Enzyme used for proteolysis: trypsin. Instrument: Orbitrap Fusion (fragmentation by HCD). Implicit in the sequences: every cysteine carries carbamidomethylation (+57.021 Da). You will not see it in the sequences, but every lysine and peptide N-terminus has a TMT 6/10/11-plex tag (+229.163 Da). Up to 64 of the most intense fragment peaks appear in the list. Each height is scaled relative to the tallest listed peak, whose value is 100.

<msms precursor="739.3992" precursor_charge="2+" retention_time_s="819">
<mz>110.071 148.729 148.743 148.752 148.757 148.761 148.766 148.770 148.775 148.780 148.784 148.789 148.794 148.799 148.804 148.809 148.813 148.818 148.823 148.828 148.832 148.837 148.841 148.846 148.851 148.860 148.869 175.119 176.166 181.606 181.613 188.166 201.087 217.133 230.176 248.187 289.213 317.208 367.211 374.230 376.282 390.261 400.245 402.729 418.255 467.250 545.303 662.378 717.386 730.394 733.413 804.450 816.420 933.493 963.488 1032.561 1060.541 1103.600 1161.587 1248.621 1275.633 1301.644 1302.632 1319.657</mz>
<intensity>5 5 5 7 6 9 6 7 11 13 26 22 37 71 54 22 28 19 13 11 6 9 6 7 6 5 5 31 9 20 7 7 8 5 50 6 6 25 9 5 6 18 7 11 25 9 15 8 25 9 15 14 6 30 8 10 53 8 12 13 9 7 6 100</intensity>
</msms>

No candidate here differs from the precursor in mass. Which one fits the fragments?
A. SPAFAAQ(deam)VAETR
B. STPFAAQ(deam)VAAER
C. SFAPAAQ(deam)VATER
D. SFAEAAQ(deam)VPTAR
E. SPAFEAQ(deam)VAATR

Option B.

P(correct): 0.99
Peak identities: y1 175.119; a1 289.213; b1 317.208; a2 390.261; b2-H2O 400.245; b2 418.255; y5 545.303; b4 662.378; p-H2O++ 730.394; b5 733.413; b6 804.450; y8 816.420; b7 933.493; y9 963.488; b8 1032.561; y10 1060.541; b9 1103.600; y11 1161.587